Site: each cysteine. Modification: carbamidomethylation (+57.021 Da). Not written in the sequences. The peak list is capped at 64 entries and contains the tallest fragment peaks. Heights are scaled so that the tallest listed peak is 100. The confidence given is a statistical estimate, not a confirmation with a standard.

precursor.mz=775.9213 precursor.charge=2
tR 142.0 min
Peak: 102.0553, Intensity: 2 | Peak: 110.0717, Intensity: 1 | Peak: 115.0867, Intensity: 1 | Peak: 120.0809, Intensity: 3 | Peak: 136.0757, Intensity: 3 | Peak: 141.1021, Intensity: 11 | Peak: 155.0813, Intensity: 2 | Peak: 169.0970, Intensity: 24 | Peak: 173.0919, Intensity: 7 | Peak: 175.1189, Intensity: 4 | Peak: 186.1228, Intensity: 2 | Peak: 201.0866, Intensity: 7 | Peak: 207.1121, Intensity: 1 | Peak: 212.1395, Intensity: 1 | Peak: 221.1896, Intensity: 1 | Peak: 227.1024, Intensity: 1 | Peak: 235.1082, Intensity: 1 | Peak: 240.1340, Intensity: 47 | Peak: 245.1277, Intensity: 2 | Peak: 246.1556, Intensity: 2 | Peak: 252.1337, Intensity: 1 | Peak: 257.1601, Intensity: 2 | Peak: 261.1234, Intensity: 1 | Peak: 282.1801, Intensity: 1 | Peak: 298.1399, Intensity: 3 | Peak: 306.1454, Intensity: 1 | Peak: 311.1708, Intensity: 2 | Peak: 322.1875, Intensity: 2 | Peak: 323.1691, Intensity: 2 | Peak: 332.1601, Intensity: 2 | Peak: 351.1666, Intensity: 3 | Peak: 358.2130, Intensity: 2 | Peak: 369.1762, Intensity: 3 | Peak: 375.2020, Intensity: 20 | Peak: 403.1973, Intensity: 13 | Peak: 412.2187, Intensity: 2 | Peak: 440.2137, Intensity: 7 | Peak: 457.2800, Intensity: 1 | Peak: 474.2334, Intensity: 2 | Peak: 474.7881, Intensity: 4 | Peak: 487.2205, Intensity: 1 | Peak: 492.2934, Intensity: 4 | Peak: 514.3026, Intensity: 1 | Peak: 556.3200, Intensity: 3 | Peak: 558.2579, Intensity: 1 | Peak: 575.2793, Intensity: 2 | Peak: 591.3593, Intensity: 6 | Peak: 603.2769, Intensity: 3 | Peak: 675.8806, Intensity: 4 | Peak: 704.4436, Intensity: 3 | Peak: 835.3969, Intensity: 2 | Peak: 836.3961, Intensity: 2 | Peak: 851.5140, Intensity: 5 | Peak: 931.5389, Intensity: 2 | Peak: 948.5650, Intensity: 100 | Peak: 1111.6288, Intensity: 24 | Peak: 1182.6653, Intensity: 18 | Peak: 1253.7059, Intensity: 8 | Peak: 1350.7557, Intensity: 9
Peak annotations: 175.1189 (y1 +R); 322.1875 (y2 +F); 492.2934 (y4 +GI); 591.3593 (y5 +V); 704.4436 (y6 +I); 851.5140 (y7 +F); 948.5650 (y8 +P); 474.7881 (y8²⁺); 1111.6288 (y9 +Y); 556.3200 (y9²⁺); 1182.6653 (y10 +A); 1253.7059 (y11 +A); 1350.7557 (y12 +P); 675.8806 (y12²⁺); 201.0866 (b2 +AE); 298.1399 (b3 +P); 369.1762 (b4 +A); 440.2137 (b5 +A); 603.2769 (b6 +Y); 931.5389 (y8-NH3); 351.1666 (b4-H2O); 173.0919 (a2); 412.2187 (a5); 575.2793 (a6); 141.1021 (PA-CO internal); 169.0970 (PA internal); 207.1121 (AY-CO internal); 227.1024 (EP internal); 235.1082 (AY internal); 240.1340 (PAA internal); 245.1277 (PF internal); 261.1234 (YP internal); 306.1454 (AAY internal); 332.1601 (AYP internal); 358.2130 (PFI internal); 403.1973 (PAAY internal); 457.2800 (PFIV internal); 514.3026 (PFIVG internal); 102.0553 (Imm-E); 120.0809 (Imm-F); 136.0757 (Imm-Y)
Leading candidate: AEPAAYPFIVGIFR
Probability correct: 99%
Alternative assignments: none close
Elemental formula: C76H111N17O18 | Calculated monoisotopic mass: 1549.8293 Da | Precursor error: -0.8 ppm | Bonds covered: 11 of 13 | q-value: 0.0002

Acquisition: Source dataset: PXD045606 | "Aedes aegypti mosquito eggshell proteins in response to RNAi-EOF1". Sampled organism(s): Aedes aegypti aegypti. Sample details: material: eggshell from mature ovarian follicles; extract: 6 M guanidine hydrochloride extraction, gel band; time: 4 days after blood meal. The protease used was trypsin. The measurements were made on Q Exactive Plus.